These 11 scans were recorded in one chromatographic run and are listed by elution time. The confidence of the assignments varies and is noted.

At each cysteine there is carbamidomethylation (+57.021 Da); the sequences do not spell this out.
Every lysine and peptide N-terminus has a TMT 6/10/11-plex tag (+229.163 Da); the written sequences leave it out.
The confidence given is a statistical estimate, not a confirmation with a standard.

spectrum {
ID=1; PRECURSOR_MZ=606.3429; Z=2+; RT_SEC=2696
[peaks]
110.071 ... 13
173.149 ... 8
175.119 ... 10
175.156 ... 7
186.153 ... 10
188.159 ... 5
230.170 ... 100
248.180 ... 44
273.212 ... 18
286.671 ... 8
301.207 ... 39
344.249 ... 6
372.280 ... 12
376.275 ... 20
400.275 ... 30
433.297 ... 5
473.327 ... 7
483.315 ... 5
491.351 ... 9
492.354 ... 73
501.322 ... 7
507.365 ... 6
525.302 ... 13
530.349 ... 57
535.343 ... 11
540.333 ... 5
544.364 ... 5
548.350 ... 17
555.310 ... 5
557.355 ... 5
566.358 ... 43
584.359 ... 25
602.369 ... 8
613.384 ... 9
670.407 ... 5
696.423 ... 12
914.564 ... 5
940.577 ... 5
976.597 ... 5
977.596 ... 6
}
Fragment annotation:
y1 +K 376.28
y2 +G 433.30
y3 +P 530.35
b1 +A 301.21
b2 +V 400.28
b3 +T 501.32
y4-H3PO4 613.38
b3-H2O 483.32
b4-H3PO4 584.36
a1 273.21
a2 372.28
a3 473.33
precursor-H3PO4 2+ 557.36
whole tag 230.17
Peptide matches:
1. AVTT(+79.97)PGK (99%)
Chemical formula: C45[13C]8H93N10[15N]2O17P
Precursor mass error: -1.3 ppm
Intensity explained: 50%
Protein match: Nucleolin (NCL, P19338)
Observed mass: 1210.671 Da

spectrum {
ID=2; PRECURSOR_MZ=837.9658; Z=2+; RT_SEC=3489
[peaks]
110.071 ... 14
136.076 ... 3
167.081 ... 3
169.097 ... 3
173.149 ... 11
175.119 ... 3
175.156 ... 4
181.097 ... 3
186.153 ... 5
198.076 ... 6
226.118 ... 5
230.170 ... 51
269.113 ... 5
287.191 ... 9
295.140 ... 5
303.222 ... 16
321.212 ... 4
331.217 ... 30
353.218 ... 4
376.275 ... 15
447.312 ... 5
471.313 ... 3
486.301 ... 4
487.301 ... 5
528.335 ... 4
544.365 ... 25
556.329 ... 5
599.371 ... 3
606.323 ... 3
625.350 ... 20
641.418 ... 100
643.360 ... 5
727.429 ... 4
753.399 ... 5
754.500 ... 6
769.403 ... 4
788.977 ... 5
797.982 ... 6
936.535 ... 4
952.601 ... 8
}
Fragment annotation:
y1 +K 376.28
y2 +A 447.31
y3 +P 544.37
y4 +P 641.42
y5 +L 754.50
y7 +PT 952.60
b1 +T 331.22
b3 +PQ 556.33
b4-H3PO4 625.35
b7-H3PO4 936.54
a1 303.22
a3 528.34
precursor-H3PO4 2+ 788.98
internal PA 169.10
internal PQ 226.12
whole tag 230.17
Peptide matches:
1. TPQS(+79.97)PTLPPAK (95%)
Chemical formula: C67[13C]8H126N15[15N]2O23P
Precursor mass error: +0.7 ppm
Intensity explained: 71%
Protein match: Coxsackievirus and adenovirus receptor (CXADR, P78310)
Observed mass: 1673.917 Da

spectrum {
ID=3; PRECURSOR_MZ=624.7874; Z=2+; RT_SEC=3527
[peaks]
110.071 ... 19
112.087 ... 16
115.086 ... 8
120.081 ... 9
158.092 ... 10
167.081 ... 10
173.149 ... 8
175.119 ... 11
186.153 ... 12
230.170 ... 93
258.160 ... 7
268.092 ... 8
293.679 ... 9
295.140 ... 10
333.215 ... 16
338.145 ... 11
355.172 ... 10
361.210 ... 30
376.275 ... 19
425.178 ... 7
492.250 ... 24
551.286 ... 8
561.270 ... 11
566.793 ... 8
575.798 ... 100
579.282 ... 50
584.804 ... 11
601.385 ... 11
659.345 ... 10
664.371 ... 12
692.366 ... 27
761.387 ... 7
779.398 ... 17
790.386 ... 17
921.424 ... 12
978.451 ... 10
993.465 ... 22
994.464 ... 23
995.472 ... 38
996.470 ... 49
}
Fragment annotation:
y1 +R 175.12
b1 +M 361.21
b2 +M 492.25
b3 +S 579.28
b4 +L 692.37
b5 +S 779.40
y1-NH3 158.09
y6-H3PO4 659.35
y7-H3PO4 790.39
b3-H2O 561.27
b5-H2O 761.39
a1 333.22
a3 551.29
a4 664.37
precursor-H3PO4 2+ 575.80
imm. R-NH3 112.09
whole tag 230.17
Peptide matches:
1. MMSLSQS(+79.97)R (95%)
Chemical formula: C44[13C]4H87N13[15N]O18PS2
Precursor mass error: -0.3 ppm
Intensity explained: 58%
Protein match: Receptor-interacting serine/threonine-protein kinase 2 (RIPK2, O43353)
Observed mass: 1247.560 Da

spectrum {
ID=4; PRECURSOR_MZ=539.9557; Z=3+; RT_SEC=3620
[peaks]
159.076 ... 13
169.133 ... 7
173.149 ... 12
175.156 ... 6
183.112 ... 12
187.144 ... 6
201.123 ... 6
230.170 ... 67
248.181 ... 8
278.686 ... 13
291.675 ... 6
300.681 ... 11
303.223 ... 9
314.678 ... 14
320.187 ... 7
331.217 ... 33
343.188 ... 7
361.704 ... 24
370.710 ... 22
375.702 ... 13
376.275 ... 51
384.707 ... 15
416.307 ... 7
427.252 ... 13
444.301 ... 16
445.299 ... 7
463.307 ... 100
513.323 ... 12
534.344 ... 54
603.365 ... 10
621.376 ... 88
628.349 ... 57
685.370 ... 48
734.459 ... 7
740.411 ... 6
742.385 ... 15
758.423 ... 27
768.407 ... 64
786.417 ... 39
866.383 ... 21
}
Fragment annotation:
y1 +K 376.28
y2 +S 463.31
y3 +A 534.34
y4 +S 621.38
y5 +I 734.46
b1 +T 331.22
b2 +I 444.30
y2-H2O 445.30
y4-H2O 603.37
b3-H3PO4 513.32
b4-H3PO4 628.35
b5-H3PO4 685.37
b6-H3PO4 786.42
b6-H2O 866.38
a1 303.22
a2 416.31
internal GT 159.08
internal IS-H2O 183.11
internal IS 201.12
whole tag 230.17
Peptide matches:
1. TIS(+79.97)DGTISASK (99%)
Chemical formula: C60[13C]8H119N14[15N]2O26P
Precursor mass error: +1.5 ppm
Intensity explained: 69%
Protein match: Formin-binding protein 1-like (FNBP1L, Q5T0N5)
Observed mass: 1616.845 Da

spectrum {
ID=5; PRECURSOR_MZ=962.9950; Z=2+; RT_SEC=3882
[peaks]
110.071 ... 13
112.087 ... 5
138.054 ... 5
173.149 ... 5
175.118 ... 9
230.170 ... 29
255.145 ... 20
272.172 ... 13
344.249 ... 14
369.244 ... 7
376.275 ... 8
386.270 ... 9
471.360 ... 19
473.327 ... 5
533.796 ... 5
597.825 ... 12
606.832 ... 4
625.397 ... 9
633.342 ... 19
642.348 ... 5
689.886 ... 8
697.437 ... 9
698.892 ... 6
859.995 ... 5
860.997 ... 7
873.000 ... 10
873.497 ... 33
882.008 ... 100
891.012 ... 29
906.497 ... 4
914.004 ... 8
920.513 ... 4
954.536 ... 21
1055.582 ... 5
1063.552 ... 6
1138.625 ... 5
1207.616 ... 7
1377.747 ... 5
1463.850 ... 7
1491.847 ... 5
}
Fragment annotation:
y1 +R 175.12
y2 +P 272.17
y6 697.44
y9 +GAE 954.54
y10 +T 1055.58
b1 +R 386.27
y2-NH3 255.15
y11-CH4SO 1138.63
b4-H3PO4 625.40
a2 471.36
precursor-H3PO4 2+ 914.00
imm. R-NH3 112.09
whole tag 230.17
Peptide matches:
1. RIGS(+79.97)M(+15.99)TGAEQALLPR (95%)
Chemical formula: C75[13C]4H139N23[15N]O27PS
Precursor mass error: -2.6 ppm
Intensity explained: 33%
Protein match: Anion exchange protein 2 (SLC4A2, P04920)
Observed mass: 1923.975 Da

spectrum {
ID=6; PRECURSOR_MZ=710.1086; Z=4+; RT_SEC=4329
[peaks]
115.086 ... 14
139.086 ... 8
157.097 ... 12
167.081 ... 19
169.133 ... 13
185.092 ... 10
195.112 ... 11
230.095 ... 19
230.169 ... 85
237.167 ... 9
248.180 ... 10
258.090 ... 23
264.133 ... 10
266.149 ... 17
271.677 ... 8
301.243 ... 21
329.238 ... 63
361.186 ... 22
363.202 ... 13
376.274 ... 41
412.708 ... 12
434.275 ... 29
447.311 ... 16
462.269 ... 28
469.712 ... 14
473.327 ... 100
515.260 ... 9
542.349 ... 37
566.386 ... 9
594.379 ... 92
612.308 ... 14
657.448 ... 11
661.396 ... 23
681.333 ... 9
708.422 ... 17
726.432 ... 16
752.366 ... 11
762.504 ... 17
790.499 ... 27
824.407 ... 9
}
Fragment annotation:
y1 +K 376.27
y2 +P 473.33
y2 2+ 237.17
y5 +PSS(+79.97) 824.41
y5 2+ 412.71
b1 +V 329.24
b4 +PPA 594.38
b6 +PV 790.50
y3-H3PO4 542.35
y3-H3PO4 2+ 271.68
y5-H3PO4 726.43
a1 301.24
a4 566.39
a6 762.50
internal PS-CO 157.10
internal PS-H2O 167.08
internal PS 185.09
internal PP 195.11
internal PC-CO 230.10
internal PC 258.09
internal PPA 266.15
internal PPAP 363.20
internal PPAPV 462.27
whole tag 230.17
Peptide matches:
1. VPPAPVPCPPPS(+79.97)PGPSAVPSS(+79.97)PK (65%)
2. VPPAPVPCPPPSPGPS(+79.97)AVPSS(+79.97)PK (20%)
Localization is not certain.
Protein match: BAG family molecular chaperone regulator 3 (BAG3, O95817)
Observed mass: 2836.405 Da

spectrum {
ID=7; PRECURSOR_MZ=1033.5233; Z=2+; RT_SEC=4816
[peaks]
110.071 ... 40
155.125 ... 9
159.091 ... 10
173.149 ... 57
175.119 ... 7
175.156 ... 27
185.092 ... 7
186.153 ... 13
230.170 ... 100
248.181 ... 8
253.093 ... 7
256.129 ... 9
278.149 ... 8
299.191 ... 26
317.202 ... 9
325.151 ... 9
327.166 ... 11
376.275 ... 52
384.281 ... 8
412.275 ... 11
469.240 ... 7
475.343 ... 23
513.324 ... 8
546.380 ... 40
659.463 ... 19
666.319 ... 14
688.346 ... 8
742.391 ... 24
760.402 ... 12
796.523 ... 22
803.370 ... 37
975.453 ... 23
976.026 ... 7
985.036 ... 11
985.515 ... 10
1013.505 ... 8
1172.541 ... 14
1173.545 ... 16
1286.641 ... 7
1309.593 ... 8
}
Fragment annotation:
y1 +K 376.28
y2 +V 475.34
y3 +A 546.38
y4 +L 659.46
y5 +H 796.52
b2-H3PO4 412.28
b3-H3PO4 513.32
b5-H3PO4 742.39
b8-H3PO4 1172.54
b9-H3PO4 1309.59
imm. H 110.07
imm. W 159.09
whole tag 230.17
b8-H3PO4 isotope 1173.55
Peptide matches:
1. S(+79.97)LTNDWEDHLAVK (60%)
2. SLT(+79.97)NDWEDHLAVK (40%)
Localization is not certain.
Observed mass: 2065.032 Da

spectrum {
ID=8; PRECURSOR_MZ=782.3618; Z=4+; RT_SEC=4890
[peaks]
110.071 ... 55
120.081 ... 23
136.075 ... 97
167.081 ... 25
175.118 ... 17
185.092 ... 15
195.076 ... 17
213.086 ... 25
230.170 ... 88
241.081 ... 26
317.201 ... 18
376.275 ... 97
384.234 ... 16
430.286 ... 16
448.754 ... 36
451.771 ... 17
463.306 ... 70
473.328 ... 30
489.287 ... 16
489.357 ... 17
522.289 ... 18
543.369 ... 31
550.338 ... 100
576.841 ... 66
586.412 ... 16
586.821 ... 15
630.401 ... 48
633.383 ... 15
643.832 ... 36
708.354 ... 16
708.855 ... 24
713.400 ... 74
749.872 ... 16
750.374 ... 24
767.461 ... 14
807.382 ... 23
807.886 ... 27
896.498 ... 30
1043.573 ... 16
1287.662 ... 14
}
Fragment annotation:
y1 +K 376.28
y2 +S 463.31
y3 +S 550.34
y4 +Y 713.40
b1 +S 317.20
b2 +L 430.29
b3 +L 543.37
b4 +S 630.40
b5 +H 767.46
b5 2+ 384.23
b6 +E 896.50
b6 2+ 448.75
b7 +F 1043.57
b7 2+ 522.29
b9 2+ +QD 643.83
b10 2+ +E 708.35
b11-H2O 2+ 749.87
b12-H2O 2+ 807.38
imm. H 110.07
imm. F 120.08
imm. Y 136.08
whole tag 230.17
b10 2+ isotope 708.86
b11-H2O 2+ isotope 750.37
b12-H2O 2+ isotope 807.89
Peptide matches:
1. SLLSHEFQDETDTEEET(+79.97)LYSSK (35%)
2. SLLSHEFQDETDT(+79.97)EEETLYSSK (30%)
3. SLLSHEFQDET(+79.97)DTEEETLYSSK (20%)
Localization is not certain.
Protein match: Carboxypeptidase D (CPD, O75976)
Observed mass: 3125.418 Da

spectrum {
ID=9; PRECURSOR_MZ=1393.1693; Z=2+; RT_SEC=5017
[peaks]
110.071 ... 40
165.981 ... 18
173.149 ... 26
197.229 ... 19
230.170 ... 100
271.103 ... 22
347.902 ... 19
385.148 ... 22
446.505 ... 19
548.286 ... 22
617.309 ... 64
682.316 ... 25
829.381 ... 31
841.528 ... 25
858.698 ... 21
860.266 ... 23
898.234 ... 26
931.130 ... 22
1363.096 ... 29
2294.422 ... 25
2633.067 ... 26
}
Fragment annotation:
y2 +HD 271.10
y3 +N 385.15
y6 +PSI 682.32
y7 +F 829.38
b4 548.29
b5-H3PO4 617.31
imm. H 110.07
whole tag 230.17
Peptide matches:
1. SGSSS(+79.97)PDSEITELKFPSINHD (80%)
Observed mass: 2784.324 Da

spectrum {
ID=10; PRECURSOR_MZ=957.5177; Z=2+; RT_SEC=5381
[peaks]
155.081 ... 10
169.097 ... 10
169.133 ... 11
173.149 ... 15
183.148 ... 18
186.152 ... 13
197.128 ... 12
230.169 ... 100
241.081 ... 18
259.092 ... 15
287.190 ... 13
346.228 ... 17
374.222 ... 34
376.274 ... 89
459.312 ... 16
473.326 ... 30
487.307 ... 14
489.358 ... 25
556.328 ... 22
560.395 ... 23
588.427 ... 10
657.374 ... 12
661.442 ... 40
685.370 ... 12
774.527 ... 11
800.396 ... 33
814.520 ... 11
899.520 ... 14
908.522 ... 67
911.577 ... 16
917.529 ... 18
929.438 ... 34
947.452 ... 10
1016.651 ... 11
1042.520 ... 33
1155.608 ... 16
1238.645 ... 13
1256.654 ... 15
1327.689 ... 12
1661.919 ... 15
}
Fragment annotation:
y1 +K 376.27
y2 +I 489.36
y3 +A 560.40
y4 +T 661.44
y5 +I 774.53
y7 +EL 1016.65
b1 +G 287.19
b2 +S 374.22
b3 +I 487.31
b4-H3PO4 556.33
b5-H3PO4 685.37
b6-H3PO4 800.40
b7-H3PO4 929.44
b8-H3PO4 1042.52
b9-H3PO4 1155.61
b10-H3PO4 1256.65
b11-H3PO4 1327.69
a2 346.23
a3 459.31
precursor-H3PO4 2+ 908.52
whole tag 230.17
Peptide matches:
1. GSIS(+79.97)EDELITAIK (99%)
Chemical formula: C75[13C]8H143N16[15N]2O30P
Precursor mass error: +2.3 ppm
Intensity explained: 70%
Protein match: Reticulon-1 (RTN1, Q16799)
Observed mass: 1913.021 Da

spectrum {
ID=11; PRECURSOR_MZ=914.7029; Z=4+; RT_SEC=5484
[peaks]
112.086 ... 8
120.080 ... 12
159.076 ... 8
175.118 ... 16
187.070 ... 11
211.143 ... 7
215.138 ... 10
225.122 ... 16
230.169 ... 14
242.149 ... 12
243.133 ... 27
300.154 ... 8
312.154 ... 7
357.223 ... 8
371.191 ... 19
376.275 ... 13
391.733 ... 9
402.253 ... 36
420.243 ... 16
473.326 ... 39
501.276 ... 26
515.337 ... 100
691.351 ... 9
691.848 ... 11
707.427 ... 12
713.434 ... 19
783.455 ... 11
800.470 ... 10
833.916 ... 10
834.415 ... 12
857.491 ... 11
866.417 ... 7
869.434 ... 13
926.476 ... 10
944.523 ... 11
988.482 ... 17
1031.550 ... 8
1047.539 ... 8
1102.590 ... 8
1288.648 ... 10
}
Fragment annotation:
y1 +R 175.12
b2 +TA 402.25
b3 +L 515.34
b5 +PT 713.43
b6 +S 800.47
b7 +G 857.49
b8 +S 944.52
b9 +S 1031.55
b10 +A 1102.59
b12 +GE 1288.65
y5-CH4SO 501.28
y10-CH4SO 988.48
internal LAG 242.15
internal GEL 300.15
internal AGEL 371.19
imm. R-NH3 112.09
imm. F 120.08
whole tag 230.17
Peptide matches:
1. TALPTSGSSAGELELLAGEVPARS(+79.97)PGAFDM(+15.99)SGVR (55%)
2. TALPTSGSSAGELELLAGEVPARSPGAFDM(+15.99)S(+79.97)GVR (35%)
Localization is not certain.
Protein match: Epsin-1 (EPN1, Q9Y6I3)
Observed mass: 3654.782 Da

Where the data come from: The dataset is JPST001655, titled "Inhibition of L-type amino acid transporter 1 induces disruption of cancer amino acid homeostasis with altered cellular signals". This one is from Homo sapiens. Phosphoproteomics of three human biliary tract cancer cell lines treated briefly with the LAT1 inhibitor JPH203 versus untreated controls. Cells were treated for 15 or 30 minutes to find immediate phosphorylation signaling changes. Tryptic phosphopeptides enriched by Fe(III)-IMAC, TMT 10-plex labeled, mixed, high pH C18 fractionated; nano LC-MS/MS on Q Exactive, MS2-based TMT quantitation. The sample: material: biliary tract cancer cells; strain: KKU-100; time: 15 min; extract: Fe(III)-IMAC phosphopeptide enrichment. Proteolytic enzyme: trypsin. The mass spectrometer used for acquisition was Q Exactive.